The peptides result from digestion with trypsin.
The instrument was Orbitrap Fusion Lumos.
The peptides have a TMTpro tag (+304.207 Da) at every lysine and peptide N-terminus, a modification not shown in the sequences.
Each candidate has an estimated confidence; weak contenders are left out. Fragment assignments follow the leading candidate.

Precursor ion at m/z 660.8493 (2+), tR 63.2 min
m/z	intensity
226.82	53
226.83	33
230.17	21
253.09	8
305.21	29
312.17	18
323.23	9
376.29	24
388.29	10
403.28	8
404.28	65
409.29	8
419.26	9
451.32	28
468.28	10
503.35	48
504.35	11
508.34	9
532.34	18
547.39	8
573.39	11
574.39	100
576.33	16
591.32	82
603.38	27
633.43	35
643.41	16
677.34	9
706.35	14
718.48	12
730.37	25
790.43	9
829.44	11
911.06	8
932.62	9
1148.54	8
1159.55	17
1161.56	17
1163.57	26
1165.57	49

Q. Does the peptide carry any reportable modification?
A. Yes, it carries deamidation on N3.

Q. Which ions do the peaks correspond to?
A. {"591.32": "y5+", "706.35": "y6+ +N[+0.9840]", "468.28": "b1+ +Y", "730.37": "b3+ +FN[+0.9840]", "829.44": "b4+ +V", "312.17": "y3-NH3+", "305.21": "tag ion"}

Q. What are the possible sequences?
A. YFN[+0.9840]VYGPR 99%

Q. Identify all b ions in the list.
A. b1, b3 and b4.

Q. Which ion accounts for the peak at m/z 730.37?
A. The ion observed at m/z 730.37 is b3+. It represents the first 3 residues (YFN), charge 1+.